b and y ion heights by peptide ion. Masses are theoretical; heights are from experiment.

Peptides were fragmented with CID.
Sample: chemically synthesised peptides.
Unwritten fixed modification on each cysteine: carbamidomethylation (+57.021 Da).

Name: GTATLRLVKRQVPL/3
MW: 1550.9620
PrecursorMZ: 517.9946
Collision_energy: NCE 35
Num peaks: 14
159.076 2 b2
229.155 23 y2
230.114 3 b3
370.742 2 y6^2+
548.851 2 b10^2+
554.869 3 y9^2+
611.411 12 y10^2+
612.383 6 y5
662.415 98 b12^2+
697.454 100 y12^2+
710.941 2 b13^2+
713.430 1 b7
740.478 6 y6
812.499 2 b8

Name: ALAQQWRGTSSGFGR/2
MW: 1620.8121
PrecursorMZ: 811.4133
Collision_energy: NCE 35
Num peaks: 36
232.140 2 y2
256.166 3 b3
356.175 2 y7^2+
379.209 5 y3
384.224 5 b4
427.735 2 b7^2+
436.230 12 y4
456.246 1 b8^2+
462.736 2 y9^2+
506.770 3 b9^2+
512.283 8 b5
523.262 18 y5
550.286 2 b10^2+
555.776 8 y10^2+
593.802 5 b11^2+
610.294 25 y6
619.805 5 y11^2+
622.313 3 b12^2+
683.834 7 y12^2+
695.847 3 b13^2+
698.362 9 b6
711.342 19 y7
719.353 12 y13^2+
724.357 7 b14^2+
768.363 100 y8
775.895 9 y14^2+
854.463 33 b7
911.485 4 b8
924.465 4 y9
1012.532 14 b9
1099.564 12 b10
1110.544 4 y10
1186.596 10 b11
1243.618 11 b12
1390.686 9 b13
1447.708 22 b14

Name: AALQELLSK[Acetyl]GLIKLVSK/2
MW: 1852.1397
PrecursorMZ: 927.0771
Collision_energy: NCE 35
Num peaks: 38
333.213 11 y3
384.224 5 b4
446.297 21 y4
513.267 7 b5
514.347 2 y9^2+
557.863 2 y10^2+
574.392 33 y5
614.405 1 y11^2+
626.351 18 b6
640.385 4 b12^2+
670.947 3 y12^2+
687.476 19 y6
704.432 20 b13^2+
735.469 11 y13^2+
739.435 25 b7
760.974 10 b14^2+
799.498 19 y14^2+
800.560 10 y7
810.508 3 b15^2+
826.467 8 b8
854.024 8 b16^2+
856.040 27 y15^2+
857.582 75 y8
891.559 8 y16^2+
996.572 13 b9
1027.687 36 y9
1053.594 14 b10
1114.719 100 y10
1166.678 25 b11
1227.803 60 y11
1279.762 48 b12
1340.888 32 y12
1407.857 1 b13
1469.930 17 y13
1520.941 25 b14
1597.989 3 y14
1620.009 48 b15
1707.042 5 b16

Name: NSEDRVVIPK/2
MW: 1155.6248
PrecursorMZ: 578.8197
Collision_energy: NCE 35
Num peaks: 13
244.166 34 y2
356.247 2 y6^2+
357.250 5 y3
413.761 3 y7^2+
446.152 3 b4
456.318 1 y4
505.767 3 b9^2+
521.798 2 y9^2+
701.321 2 b6
711.488 6 y6
800.390 13 b7
826.515 2 y7
913.474 100 b8

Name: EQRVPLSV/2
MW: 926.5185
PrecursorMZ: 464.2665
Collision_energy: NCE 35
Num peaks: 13
205.118 70 y2
258.108 2 b2
318.202 4 y3
362.211 5 b6^2+
399.745 4 y7^2+
405.727 59 b7^2+
414.210 7 b3
415.255 100 y4
513.278 36 b4
514.324 12 y5
670.425 7 y6
723.415 41 b6
810.447 11 b7

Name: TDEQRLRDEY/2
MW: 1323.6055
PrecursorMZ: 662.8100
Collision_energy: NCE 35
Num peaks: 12
217.082 1 b2
426.151 1 y3
450.238 10 b7^2+
490.251 40 y7^2+
507.752 97 b8^2+
554.773 100 y8^2+
572.273 23 b9^2+
582.252 2 y4
612.286 1 y9^2+
630.284 4 b5
695.336 5 y5
743.368 2 b6

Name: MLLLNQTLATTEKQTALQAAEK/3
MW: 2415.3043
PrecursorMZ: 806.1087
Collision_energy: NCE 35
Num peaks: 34
245.132 4 b2
358.216 11 b3
418.230 1 y4
471.300 4 b4
544.309 2 y10^2+
546.288 2 y5
585.343 2 b5
608.830 2 y11^2+
659.372 9 y6
709.878 6 y13^2+
713.401 4 b6
729.405 2 b13^2+
730.409 5 y7
745.396 14 y14^2+
793.435 2 b14^2+
831.457 4 y8
843.958 4 b15^2+
852.462 20 y16^2+
879.477 2 b16^2+
916.492 18 y17^2+
927.533 2 b8
936.019 2 b17^2+
959.516 4 y9
973.513 92 y18^2+
998.570 2 b9
1000.048 1 b18^2+
1030.055 76 y19^2+
1035.567 2 b19^2+
1071.085 3 b20^2+
1086.597 100 y20^2+
1087.611 33 y10
1099.618 2 b10
1135.607 2 b21^2+
1143.139 11 y21^2+

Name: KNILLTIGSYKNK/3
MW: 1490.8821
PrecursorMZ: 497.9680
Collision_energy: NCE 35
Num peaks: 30
147.113 2 y1
235.160 1 b4^2+
243.145 3 b2
261.156 5 y2
276.661 1 y4^2+
320.177 7 y5^2+
342.226 3 b6^2+
348.687 20 y6^2+
356.229 14 b3
389.251 5 y3
398.768 2 b7^2+
405.229 22 y7^2+
427.279 3 b8^2+
455.753 10 y8^2+
469.313 11 b4
512.295 15 y9^2+
552.314 12 y4
568.837 100 y10^2+
582.397 13 b5
625.379 18 y11^2+
639.346 18 y5
673.396 11 b12^2+
682.401 9 y12^2+
683.445 43 b6
696.367 60 y6
796.529 8 b7
809.452 5 y7
853.551 3 b8
910.499 4 y8
1103.646 2 b10

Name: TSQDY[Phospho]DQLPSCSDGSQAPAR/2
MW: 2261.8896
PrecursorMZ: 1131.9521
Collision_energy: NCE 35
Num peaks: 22
542.305 3 y5
629.337 1 y6
673.312 1 y13^2+
675.202 2 b5
686.358 6 y7
737.341 1 y14^2+
790.229 3 b6
801.385 1 y8
888.417 2 y9
918.288 4 b7
973.883 1 y17^2+
1031.372 32 b8
1037.912 5 y18^2+
1048.448 4 y10
1232.532 100 y12
1345.616 10 y13
1375.487 1 b11
1473.675 4 y14
1577.546 4 b13
1588.702 2 y15
1831.732 1 y16
1920.695 5 b17

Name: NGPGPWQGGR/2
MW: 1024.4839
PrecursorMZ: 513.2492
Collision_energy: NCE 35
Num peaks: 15
175.119 2 y1
232.140 1 y2
269.124 2 b3
289.162 13 y3
326.146 3 b4
350.680 12 y6^2+
417.220 7 y4
427.717 100 y8^2+
456.228 20 y9^2+
603.300 3 y5
609.278 1 b6
700.353 17 y6
737.337 5 b7
757.374 7 y7
854.427 5 y8